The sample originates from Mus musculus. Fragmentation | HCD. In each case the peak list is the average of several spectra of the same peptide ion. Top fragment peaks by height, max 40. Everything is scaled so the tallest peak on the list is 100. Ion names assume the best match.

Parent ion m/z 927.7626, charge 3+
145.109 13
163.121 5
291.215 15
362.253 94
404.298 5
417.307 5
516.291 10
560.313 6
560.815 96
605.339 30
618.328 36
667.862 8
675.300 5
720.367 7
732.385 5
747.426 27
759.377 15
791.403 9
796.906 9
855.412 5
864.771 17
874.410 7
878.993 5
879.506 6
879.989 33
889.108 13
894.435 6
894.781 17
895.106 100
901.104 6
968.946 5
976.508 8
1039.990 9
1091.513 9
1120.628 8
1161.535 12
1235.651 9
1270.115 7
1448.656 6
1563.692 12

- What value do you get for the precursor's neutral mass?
  Mass (neutral) 2780.266 Da, computed as (m/z − 1.00728) × 3.

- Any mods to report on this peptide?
  Yes. Modification(s): an iTRAQ 4-plex tag on the N-terminus, an iTRAQ 4-plex tag on K1, carbamidomethylation on C6, phosphorylation on S7, an iTRAQ 4-plex tag on K14 and an iTRAQ 4-plex tag on K21.

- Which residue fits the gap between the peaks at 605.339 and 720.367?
  Gap 115.028: aspartate (D), residue mass 115.027.

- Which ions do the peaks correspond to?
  [(291.215, "y1"), (362.253, "y2"), (605.339, "y5"), (720.367, "y6"), (791.403, "y7"), (1120.628, "y9"), (560.815, "y9++"), (1235.651, "y10"), (618.328, "y10++"), (667.862, "y11++"), (732.385, "y12++"), (796.906, "y13++"), (417.307, "b1"), (747.426, "b5"), (968.946, "y16-H3PO4++"), (1091.513, "b8-H3PO4"), (675.300, "b10-H3PO4++"), (1448.656, "b11-H3PO4"), (1563.692, "b12-H3PO4"), (1039.990, "b16-H3PO4++"), (1161.535, "b19-H3PO4++"), (895.106, "parent-H3PO4+++"), (516.291, "int. DGK(itraq4)A"), (145.109, "tag ion")]

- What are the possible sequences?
  (itraq4)-K(itraq4)GTGDC(cam)S(ph)DEEVDGK(itraq4)ADGADAK(itraq4) (99%)